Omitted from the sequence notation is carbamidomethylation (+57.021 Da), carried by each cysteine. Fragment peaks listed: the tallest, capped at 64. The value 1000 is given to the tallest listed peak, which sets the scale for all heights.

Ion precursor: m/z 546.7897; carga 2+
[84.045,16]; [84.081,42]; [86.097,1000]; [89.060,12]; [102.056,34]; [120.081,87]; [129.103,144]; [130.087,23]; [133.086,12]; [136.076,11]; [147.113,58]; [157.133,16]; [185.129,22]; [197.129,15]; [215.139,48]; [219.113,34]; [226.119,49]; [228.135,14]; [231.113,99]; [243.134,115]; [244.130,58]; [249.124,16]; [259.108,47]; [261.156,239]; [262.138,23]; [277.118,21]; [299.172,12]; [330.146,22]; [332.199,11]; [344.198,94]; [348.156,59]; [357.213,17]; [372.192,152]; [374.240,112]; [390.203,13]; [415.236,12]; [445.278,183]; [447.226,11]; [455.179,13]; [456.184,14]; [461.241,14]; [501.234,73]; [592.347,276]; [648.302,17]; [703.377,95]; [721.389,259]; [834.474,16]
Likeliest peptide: (-17.03)-QFIEFALNK (toss-up, 50%); or (-17.03)-QFIEFAINK (toss-up, 50%)
Leucine and isoleucine cannot be told apart here.
Fragment matches (first sequence):
mz,ion
84.045,a1
84.081,K-NH3 immonium
86.097,L/I immonium
102.056,E immonium
120.081,F immonium
129.103,y1-H2O
130.087,y1-NH3
147.113,y1
157.133,internal AL-CO
185.129,internal AL
215.139,internal IE-CO
219.113,internal FA
228.135,internal LN
231.113,a2
243.134,internal IE
244.130,y2-NH3
249.124,internal EF-CO
259.108,b2
261.156,y2
277.118,internal EF
299.172,internal ALN
330.146,internal EFA-H2O
332.199,internal FAL
344.198,a3
348.156,internal EFA
357.213,y3-NH3
372.192,b3
374.240,y3
390.203,internal FIE
445.278,y4
461.241,internal IEFA
501.234,b4
592.347,y5
648.302,b5
703.377,y6-H2O
721.389,y6
834.474,y7

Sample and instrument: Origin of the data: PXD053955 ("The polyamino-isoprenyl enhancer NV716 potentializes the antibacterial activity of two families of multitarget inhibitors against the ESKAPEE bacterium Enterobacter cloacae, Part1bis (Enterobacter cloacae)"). Species of origin: Enterobacter cloacae. Experimental condition: strain: ATCC 23355; material: cell lysate; extract: streptavidin enrichment of click-labelled proteins. Protease used: trypsin. Acquisition instrument: Q Exactive Plus. Fragment peaks have been charge-reduced to 1+ wherever their charge could be determined.